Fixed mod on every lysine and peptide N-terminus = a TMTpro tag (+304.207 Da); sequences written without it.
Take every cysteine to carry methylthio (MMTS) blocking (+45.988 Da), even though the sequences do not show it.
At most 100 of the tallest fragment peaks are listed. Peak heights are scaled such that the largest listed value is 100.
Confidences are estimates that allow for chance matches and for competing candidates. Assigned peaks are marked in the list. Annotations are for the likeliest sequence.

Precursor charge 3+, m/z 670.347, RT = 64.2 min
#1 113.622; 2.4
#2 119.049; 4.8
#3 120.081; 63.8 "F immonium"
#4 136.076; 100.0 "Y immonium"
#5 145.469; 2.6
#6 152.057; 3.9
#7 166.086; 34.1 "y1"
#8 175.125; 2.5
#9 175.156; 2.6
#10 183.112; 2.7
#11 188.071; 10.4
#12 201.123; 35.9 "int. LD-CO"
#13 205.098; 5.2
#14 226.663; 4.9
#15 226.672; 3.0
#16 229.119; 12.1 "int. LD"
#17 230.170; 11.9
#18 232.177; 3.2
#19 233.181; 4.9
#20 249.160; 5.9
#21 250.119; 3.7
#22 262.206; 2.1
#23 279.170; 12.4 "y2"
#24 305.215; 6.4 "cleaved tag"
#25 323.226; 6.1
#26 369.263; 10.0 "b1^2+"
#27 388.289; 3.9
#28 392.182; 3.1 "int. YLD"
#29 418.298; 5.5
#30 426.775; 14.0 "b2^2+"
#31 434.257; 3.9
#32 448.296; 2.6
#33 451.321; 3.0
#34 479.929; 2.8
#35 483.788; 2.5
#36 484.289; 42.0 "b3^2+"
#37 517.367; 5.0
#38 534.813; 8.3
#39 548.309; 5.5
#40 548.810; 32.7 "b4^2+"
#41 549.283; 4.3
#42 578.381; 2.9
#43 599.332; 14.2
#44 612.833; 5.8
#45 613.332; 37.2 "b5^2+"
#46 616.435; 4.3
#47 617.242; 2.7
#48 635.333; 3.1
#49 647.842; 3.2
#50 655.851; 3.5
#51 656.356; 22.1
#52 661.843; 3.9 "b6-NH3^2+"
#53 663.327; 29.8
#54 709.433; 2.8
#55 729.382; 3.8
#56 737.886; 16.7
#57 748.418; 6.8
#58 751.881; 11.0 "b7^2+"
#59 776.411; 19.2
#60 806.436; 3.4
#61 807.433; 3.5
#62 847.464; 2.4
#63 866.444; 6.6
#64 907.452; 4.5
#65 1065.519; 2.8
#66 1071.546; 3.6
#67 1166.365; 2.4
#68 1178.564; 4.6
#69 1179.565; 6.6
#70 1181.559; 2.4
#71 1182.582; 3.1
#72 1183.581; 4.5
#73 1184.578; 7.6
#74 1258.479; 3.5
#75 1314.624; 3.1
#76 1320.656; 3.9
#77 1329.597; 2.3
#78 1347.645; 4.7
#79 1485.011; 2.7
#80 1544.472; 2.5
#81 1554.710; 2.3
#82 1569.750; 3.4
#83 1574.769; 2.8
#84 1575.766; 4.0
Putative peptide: KDDEENYLDLF, secure
Modifications: only the fixed ones
Chemical formula: C78[13C]14H139N15[15N]4O30
Calculated mass: 2008.0286 Da
Share of listed intensity explained: 53%
Backbone bonds with an ion: 8 of 10
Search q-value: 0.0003
Species: Homo sapiens
Precursor neutral mass: 2008.019 Da
Peptide ends: one end was not made by the enzyme
Residues the ladder does not order: N6-Y7, L8-D9

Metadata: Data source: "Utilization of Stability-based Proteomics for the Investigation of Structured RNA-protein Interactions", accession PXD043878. The specimen is from Homo sapiens. Sample conditions: strain: LNCaP; material: nuclear lysate. Protein cleavage by trypsin. Instrument and fragmentation method: Orbitrap Exploris 480, HCD.